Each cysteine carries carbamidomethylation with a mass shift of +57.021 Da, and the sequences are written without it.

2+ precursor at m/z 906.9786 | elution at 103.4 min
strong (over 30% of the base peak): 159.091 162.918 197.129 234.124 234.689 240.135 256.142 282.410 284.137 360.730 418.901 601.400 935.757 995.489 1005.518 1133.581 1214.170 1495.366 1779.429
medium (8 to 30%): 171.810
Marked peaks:
m/z 601.40: y(5)
m/z 1005.52: y(9)
m/z 1133.58: y(10) +Q
m/z 197.13: b(2) +VP
m/z 159.09: imm(W)
ID: VPTPWVQSDSDITVLR (probable, 90%)
Modified residues: none; Elemental formula: C81H129N21O26; Calculated mass: 1811.9418 Da; Mass error: +0.5 ppm; Observed mass: 1811.943 Da; Residues whose order the peaks leave open: V1-P2, T3-V6, S8-D11, I12-R16

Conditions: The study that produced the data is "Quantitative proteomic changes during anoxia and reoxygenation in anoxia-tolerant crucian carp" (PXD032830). The study asks how the proteome of the anoxia-tolerant crucian carp responds to anoxia and reoxygenation. Brain, heart and liver from fish kept in normoxia, five days of anoxia, or five days of anoxia plus one day of reoxygenation (six fish per group) were analysed by label-free proteomics. The sample: organism: Carassius carassius. The proteins were cleaved with trypsin. Instrument: Q Exactive.